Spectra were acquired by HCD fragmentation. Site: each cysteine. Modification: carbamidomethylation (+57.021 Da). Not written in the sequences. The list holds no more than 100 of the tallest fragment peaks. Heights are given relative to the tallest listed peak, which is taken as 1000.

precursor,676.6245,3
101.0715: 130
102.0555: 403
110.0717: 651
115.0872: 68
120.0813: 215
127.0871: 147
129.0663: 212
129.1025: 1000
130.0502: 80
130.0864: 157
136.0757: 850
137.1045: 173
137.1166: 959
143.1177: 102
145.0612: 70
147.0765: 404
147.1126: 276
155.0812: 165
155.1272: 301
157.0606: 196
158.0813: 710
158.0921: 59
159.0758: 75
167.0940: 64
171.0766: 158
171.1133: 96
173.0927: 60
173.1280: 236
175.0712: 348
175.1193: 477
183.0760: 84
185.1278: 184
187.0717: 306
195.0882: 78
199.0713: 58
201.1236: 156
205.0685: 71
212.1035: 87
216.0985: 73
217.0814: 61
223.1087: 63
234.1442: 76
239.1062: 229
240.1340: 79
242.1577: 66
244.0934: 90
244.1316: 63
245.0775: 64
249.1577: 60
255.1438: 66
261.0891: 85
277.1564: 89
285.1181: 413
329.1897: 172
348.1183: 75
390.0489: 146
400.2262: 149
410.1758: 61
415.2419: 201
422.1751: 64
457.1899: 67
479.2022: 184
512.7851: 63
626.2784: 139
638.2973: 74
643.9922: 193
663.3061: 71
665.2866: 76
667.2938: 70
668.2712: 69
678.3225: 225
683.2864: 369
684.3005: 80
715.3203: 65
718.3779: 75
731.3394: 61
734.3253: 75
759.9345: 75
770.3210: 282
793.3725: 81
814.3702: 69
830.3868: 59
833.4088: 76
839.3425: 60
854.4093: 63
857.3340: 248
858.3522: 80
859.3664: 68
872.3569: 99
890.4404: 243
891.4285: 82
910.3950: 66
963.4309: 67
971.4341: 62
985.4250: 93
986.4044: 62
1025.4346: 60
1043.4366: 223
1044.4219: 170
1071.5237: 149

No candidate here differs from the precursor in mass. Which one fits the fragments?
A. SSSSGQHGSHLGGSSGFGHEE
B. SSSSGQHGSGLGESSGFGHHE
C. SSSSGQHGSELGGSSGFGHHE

SSSSGQHGSGLGESSGFGHHE, candidate B. b and y ions that find a matching peak: 1 for A, 11 for B and 8 for C.

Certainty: almost certain
Fragment ions: y2 at 285.1181, y3 at 422.1751, y4 at 479.2022, y5 at 626.2784, y6 at 683.2864, y7 at 770.3210, y9 at 986.4044, y10 at 1043.4366, b2 at 175.0712, b10 at 872.3569, b11 at 985.4250, y1-18 at 130.0502, y6-18 at 665.2866, y8-18 at 839.3425, b2-18 at 157.0606, b3-18 at 244.0934, b12-17 at 1025.4346, a2 at 147.0765, internal SGQH at 410.1758, imm. Q at 101.0715, imm. E at 102.0555, imm. H at 110.0717, imm. F at 120.0813